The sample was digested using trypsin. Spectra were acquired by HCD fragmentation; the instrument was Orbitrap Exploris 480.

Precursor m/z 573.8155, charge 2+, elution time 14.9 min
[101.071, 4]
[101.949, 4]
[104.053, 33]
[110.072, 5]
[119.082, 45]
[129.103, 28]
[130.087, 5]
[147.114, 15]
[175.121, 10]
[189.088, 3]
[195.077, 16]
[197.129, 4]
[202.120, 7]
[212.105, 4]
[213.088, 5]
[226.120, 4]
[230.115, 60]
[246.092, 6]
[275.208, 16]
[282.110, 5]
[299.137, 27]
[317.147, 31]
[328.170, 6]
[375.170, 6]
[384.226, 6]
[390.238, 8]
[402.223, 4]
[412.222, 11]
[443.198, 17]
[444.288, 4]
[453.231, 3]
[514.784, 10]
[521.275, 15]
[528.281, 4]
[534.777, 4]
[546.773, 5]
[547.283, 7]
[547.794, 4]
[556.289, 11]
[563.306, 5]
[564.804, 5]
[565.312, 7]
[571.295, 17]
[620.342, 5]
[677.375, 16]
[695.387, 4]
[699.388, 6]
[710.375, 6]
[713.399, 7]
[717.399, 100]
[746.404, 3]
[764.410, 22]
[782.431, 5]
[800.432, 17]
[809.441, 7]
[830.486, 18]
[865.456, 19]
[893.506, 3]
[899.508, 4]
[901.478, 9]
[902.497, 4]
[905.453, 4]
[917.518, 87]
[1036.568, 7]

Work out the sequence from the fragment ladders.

With m/z 573.8155 and charge 2+, the precursor has a neutral mass of 1145.616 Da.

Start at 19.018 (water plus a proton) and follow the y series from the C-terminus:
y1 147.114: +128.096 = K
y2 275.208: +128.094 = K
y3 390.238: +115.030 = D
y4 521.275: +131.037 = M
y5 620.342: +99.067 = V
y6 717.399: +97.057 = P
y7 830.486: +113.087 = L/I
y8 917.518: +87.032 = S
Subtract the last y ion from the whole peptide (MH+): 229.11 = a gap that fits Q + T (order open)

b series from the N-terminal end, starting value H+ (1.007):
b2 230.115: +229.108 = a gap that fits Q + T (order open)
b3 317.147: +87.032 = S

Reading, N- to C-terminus: [229.108]SLPVMDKK (unresolved stretches are given as masses). Any L could be I.

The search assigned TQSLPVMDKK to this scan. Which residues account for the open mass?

229.108: TQ, 229.106 by calculation
Calculated mass 1145.611 Da; observed 1145.616 Da.

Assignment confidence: almost certain, 99%
Marked peaks: 101.07 is Q immonium | 104.05 is M immonium | 129.10 is y1-H2O+ | 130.09 is y1-NH3+ | 147.11 is y1+ | 197.13 is PV internal | 202.12 is a2+ | 212.11 is b2-H2O+ | 213.09 is b2-NH3+ | 230.12 is b2+ | 275.21 is y2+ | 299.14 is b3-H2O+ | 317.15 is b3+ | 328.17 is PVM internal | 375.17 is MDK internal | 390.24 is y3+ | 412.22 is b4-H2O+ | 443.20 is PVMD internal | 514.78 is y9-NH3++ | 521.28 is y4+ | 564.80 is precursor-H2O++ | 571.30 is PVMDK internal | 620.34 is y5+ | 699.39 is y6-H2O+ | 717.40 is y6+ | 830.49 is y7+ | 899.51 is y8-H2O+ | 917.52 is y8+